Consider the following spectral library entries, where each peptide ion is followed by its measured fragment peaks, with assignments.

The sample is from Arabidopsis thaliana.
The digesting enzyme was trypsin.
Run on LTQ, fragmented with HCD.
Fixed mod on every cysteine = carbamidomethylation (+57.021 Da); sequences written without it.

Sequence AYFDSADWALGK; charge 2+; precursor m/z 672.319
101.071	10	?
120.081	62	imm. F
129.102	13	y1-18
133.061	45	?
136.075	87	imm. Y
147.113	8	y1
159.091	10	imm. W
173.128	10	?
185.164	30	?
201.123	8	?
204.134	21	y2
207.112	100	a2
212.102	7	?
213.159	17	?
215.139	9	?
229.155	7	?
233.128	11	?
235.107	48	b2
242.149	19	ALG internal
243.133	16	?
246.145	9	?
260.160	11	?
261.123	13	?
263.102	11	FD internal
278.148	7	?
283.143	8	?
300.155	18	?
317.218	13	y3
330.169	10	?
388.253	13	y4
389.181	44	?
488.250	9	?
574.337	11	y5
612.357	7	?
689.360	8	y6
760.404	8	y7
847.432	18	y8
936.541	10	?
962.457	20	y9
1109.522	20	y10
How sure: 0.99

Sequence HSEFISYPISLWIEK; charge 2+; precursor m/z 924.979
110.071	100	imm. H
120.081	16	imm. F
129.102	15	y1-18
130.086	12	y1-17
133.086	44	?
136.076	10	imm. Y
147.101	10	?
147.113	21	y1
159.091	47	imm. W
171.113	9	?
177.112	10	?
197.128	9	?
217.133	10	?
225.098	73	b2
229.118	11	?
230.113	13	?
245.128	15	?
258.144	21	y2-18
276.155	22	y2
280.165	12	PIS-18 internal
298.175	10	PIS internal
306.119	16	?
330.128	19	?
354.139	20	b3
389.239	17	y3
459.170	23	?
473.214	10	a4
501.208	28	b4
572.258	16	?
575.318	25	y4
586.301	12	a5
614.292	22	b5
683.314	9	b6-18
701.323	9	b6
775.434	11	y6
846.376	14	b7-18
864.387	19	b7
915.973	12	p-18^2+
985.570	29	y8
1235.664	18	y10
How sure: 0.99

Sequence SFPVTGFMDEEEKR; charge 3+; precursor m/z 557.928
104.053	6	imm. M
120.081	34	imm. F
136.075	7	?
162.091	8	?
169.133	66	PV-28 internal
175.119	14	y1
185.164	9	?
197.128	30	PV internal
199.180	20	?
201.123	6	VT internal
207.113	100	a2
211.143	6	?
227.175	23	?
235.107	12	b2
256.165	15	?
298.176	8	PVT internal
303.212	9	y2
306.143	8	TGF internal
473.892	6	?
479.892	17	y12^3+
502.267	6	PVTGF internal
531.286	7	?
542.238	5	y8^2+
570.752	11	y9^2+
621.275	43	y10^2+
644.372	8	?
670.810	10	y11^2+
674.346	6	?
690.341	10	y5
710.329	5	y12-18^2+
719.337	17	y12^2+
745.418	22	?
787.433	10	?
805.366	15	y6
858.506	13	?
887.508	7	?
888.484	6	?
936.407	14	y7
1140.499	8	y9
1241.545	15	y10
How sure: 0.99

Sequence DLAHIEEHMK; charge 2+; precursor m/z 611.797
110.071	66	imm. H
120.081	23	?
129.102	51	y1-18
130.086	28	y1-17
136.075	27	?
147.112	53	y1
169.133	76	?
173.129	20	?
175.119	30	?
197.128	59	?
201.123	55	a2
215.139	77	?
229.118	32	b2
231.097	22	?
233.126	52	?
242.110	22	?
243.133	41	?
261.121	21	?
263.067	20	?
278.152	27	y2
317.180	19	?
329.192	20	?
437.213	22	b4
462.223	47	y7^2+
473.219	18	b8^2+
489.730	27	?
490.232	40	?
497.740	22	y8^2+
540.758	46	?
553.977	21	?
635.315	33	?
664.289	22	?
763.362	55	?
782.333	46	?
786.378	31	y6
808.380	17	b7
820.392	100	?
876.439	20	?
978.447	29	?
983.455	40	?
How sure: 0.99